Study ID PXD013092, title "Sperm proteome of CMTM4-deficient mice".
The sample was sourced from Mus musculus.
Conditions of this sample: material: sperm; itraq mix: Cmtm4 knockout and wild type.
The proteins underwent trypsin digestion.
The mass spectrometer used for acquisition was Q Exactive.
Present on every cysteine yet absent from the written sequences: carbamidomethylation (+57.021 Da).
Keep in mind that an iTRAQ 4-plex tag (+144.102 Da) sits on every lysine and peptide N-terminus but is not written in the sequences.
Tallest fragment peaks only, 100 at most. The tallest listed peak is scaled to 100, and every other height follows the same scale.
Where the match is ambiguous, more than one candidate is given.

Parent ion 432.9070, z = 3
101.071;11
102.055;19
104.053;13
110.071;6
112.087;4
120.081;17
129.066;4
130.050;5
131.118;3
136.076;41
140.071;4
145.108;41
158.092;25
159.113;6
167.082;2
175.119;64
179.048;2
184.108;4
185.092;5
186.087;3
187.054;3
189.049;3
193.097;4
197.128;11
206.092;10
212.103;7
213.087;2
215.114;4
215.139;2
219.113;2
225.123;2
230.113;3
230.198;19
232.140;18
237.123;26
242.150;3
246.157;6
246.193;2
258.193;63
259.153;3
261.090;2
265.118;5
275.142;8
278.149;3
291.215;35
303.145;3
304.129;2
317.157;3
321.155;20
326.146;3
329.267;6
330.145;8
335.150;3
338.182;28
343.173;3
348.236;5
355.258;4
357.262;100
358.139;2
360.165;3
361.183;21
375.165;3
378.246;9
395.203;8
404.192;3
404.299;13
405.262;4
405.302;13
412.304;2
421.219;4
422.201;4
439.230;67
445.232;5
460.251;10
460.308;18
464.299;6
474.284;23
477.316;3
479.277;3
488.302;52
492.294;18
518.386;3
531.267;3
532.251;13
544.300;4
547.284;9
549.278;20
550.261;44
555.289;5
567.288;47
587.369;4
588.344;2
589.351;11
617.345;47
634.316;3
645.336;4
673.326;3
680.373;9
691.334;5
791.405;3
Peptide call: IVMELQTYR
Assignment confidence: high, 99%
Modified residues: only the fixed ones | Chemical formula: C55[13C]3H97N14[15N]O16S | Calculated mass: 1295.7029 Da | Error: -2.9 ppm | Explained intensity: 67% | Backbone bonds with an ion: 8 of 8 | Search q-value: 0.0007 | Protein: Pyruvate dehydrogenase E1 component subunit alpha, testis-specific form, mitochondrial (Pdha2, P35487) | Protein positions: 281-289 | Species: Mus musculus | Cleavage: one end was not made by the enzyme
Peaks accounted for:
imm Q 101.071
imm E 102.055
imm M 104.053
imm R-NH3 112.087
imm Y 136.076
tag ion 145.108
y1-NH3 158.092
y1 175.119
int. QT-H2O 212.103
int. QT 230.113
a1 230.198
int. TY-CO 237.123
int. LQ 242.150
b1 258.193
int. ME 261.090
int. TY 265.118
y4-H2O^2 275.142
y2-NH3 321.155
a2 329.267
y2 338.182
b2 357.262
y3-H2O 421.219
y3-NH3 422.201
y3 439.230
a3 460.308
b3 488.302
y4-H2O 549.278
y4-NH3 550.261
y4 567.288
a4 589.351
b4 617.345
y5 680.373
y6-H2O 791.405